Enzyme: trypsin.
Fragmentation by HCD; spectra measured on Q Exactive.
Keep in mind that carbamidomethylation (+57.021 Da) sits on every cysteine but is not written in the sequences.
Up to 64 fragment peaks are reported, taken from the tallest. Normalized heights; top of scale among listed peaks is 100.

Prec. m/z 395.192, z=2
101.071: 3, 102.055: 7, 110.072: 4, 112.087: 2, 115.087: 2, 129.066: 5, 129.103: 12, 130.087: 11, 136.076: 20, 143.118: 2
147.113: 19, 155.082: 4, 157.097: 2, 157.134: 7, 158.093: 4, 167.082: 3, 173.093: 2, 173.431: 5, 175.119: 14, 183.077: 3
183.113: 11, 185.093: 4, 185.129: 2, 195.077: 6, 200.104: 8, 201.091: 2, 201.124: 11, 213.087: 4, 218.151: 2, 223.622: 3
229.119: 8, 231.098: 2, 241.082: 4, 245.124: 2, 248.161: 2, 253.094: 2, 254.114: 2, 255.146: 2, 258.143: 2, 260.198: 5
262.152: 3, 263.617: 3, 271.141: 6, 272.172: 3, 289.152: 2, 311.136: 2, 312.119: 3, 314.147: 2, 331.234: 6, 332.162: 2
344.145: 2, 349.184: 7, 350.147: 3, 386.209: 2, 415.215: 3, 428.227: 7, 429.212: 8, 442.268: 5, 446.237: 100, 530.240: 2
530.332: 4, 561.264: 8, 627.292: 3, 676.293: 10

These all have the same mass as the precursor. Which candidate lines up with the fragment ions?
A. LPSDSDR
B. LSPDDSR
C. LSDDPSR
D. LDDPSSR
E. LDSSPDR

D - LDDPSSR.

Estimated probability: 0.99
Matched peaks:
mz,ion
112.087,imm(R-NH3)
157.097,int(PS-CO)
158.093,y1-NH3
167.082,int(PS-H2O)
175.119,y1
185.093,int(PS)
201.124,a2
213.087,int(DP)
223.622,y4^2
229.119,b2
245.124,y2-NH3
262.152,y2
344.145,b3
349.184,y3
428.227,y4-H2O
429.212,y4-NH3
446.237,y4
561.264,y5
676.293,y6